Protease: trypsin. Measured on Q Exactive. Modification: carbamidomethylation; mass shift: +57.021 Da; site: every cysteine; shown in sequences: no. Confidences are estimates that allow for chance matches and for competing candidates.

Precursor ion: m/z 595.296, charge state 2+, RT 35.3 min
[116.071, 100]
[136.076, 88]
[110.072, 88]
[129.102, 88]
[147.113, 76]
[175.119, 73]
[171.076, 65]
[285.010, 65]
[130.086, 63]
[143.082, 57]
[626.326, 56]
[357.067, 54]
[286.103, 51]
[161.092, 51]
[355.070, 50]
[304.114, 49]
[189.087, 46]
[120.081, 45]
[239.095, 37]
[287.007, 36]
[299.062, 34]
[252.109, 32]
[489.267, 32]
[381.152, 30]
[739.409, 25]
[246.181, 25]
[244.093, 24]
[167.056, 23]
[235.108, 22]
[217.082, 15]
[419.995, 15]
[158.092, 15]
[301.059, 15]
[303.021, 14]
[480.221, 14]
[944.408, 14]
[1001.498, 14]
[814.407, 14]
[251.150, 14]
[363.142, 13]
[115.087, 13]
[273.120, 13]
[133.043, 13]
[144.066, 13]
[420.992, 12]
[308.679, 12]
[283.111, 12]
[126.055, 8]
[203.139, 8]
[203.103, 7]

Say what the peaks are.
147.113 → y1 +K
246.181 → y2 +V
489.267 → y4 +NE
626.326 → y5 +H
739.409 → y6 +L
1001.498 → y8 +DF
189.087 → b2 +ST
304.114 → b3 +D
944.408 → b8
129.102 → y1-H2O
130.086 → y1-NH3
171.076 → b2-H2O
286.103 → b3-H2O
161.092 → a2
217.082 → TD internal
244.093 → NE internal
251.150 → LH internal
252.109 → HN internal
363.142 → HNE-H2O internal
381.152 → HNE internal
480.221 → HNEV internal
110.072 → imm. H
120.081 → imm. F

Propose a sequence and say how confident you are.
STDFLHNEVK
Assignment confidence: 0.99
Could also be: n/a